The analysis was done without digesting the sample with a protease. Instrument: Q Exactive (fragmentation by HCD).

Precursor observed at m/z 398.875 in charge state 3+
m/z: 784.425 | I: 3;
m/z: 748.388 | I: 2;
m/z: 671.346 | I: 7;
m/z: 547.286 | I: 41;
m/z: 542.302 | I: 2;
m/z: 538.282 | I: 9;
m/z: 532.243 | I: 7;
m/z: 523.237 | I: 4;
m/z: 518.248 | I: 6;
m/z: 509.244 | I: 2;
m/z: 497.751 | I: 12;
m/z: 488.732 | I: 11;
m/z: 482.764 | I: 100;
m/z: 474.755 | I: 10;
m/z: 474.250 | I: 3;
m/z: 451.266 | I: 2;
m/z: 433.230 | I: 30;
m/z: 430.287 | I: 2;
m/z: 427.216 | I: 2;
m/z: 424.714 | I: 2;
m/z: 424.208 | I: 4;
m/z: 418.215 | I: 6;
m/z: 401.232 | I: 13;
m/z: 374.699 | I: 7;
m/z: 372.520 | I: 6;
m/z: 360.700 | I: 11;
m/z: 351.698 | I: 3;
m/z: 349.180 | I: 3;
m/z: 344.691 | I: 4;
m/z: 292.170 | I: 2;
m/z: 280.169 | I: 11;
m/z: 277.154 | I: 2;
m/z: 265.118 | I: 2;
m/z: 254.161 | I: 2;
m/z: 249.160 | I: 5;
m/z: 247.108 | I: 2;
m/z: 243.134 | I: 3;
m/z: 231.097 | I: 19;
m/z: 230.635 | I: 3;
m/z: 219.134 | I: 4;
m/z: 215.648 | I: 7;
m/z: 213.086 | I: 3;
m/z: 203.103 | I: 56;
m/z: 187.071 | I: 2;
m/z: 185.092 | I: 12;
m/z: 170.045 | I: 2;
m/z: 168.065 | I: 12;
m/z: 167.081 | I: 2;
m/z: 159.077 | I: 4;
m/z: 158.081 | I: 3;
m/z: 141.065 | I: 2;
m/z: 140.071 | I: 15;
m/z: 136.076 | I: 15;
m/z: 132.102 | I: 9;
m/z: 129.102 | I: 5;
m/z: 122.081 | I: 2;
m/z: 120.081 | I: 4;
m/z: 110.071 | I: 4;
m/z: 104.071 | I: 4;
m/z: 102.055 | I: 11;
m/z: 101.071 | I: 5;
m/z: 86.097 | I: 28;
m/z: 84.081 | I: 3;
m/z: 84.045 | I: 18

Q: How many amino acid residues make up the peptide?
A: It has 9 residues.

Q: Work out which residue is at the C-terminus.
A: V, valine.

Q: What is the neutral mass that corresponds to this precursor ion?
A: 1193.603 Da = 3 × (m/z − 1.00728).

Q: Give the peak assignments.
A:
mz,ion
430.287,y3
215.648,y3^2
280.169,y4^2
344.691,y5^2
401.232,y6^2
482.764,y7^2
547.286,y8^2
231.097,b2
542.302,y4-17
671.346,y5-17
784.425,y6-17
474.250,y7-17^2
538.282,y8-18^2
213.086,b2-18
203.103,a2
243.134,LE internal
249.160,YL-28 internal
277.154,YL internal
84.045,immonium E-18
86.097,immonium L/I
102.055,immonium E
136.076,immonium Y

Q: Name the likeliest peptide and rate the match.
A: TEYLEERRV
P(correct): 0.99
Other possibilities: nothing close

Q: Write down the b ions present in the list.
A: b2.

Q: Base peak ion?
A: The peak at m/z 482.764 belongs to y7^2, i.e. the last 7 residues (YLEERRV), charge 2+.

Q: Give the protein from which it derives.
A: Heat shock protein HSP 90-beta (HSP90AB1, P08238), residues 190 to 198 (shared; other genes: 1).